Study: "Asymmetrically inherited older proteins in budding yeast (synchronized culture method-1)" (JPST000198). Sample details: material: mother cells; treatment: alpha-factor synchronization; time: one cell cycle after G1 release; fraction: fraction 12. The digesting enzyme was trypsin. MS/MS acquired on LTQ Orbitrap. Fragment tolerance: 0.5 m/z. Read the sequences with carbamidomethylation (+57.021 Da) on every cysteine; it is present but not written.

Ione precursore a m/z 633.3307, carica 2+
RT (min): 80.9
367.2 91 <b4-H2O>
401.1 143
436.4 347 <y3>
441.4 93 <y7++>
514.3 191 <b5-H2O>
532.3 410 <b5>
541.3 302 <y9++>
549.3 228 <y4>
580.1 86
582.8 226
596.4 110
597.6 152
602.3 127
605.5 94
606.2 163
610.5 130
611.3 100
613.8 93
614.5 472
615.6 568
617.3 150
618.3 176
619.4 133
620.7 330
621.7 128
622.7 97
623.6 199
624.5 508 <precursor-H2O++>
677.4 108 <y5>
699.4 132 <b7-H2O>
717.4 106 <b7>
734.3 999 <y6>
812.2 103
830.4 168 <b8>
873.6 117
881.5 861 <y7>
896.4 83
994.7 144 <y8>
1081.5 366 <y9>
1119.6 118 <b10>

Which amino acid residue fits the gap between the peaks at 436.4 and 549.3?
Taking the difference yields 112.9, in agreement with leucine or isoleucine (L/I), residue mass 113.1.

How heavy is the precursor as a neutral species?
Neutral mass: 1264.647 Da; formula: (m/z − 1.00728) × 2.

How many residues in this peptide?
It contains 11 residues.

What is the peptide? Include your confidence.
ALSLFGQLCEK [0.99]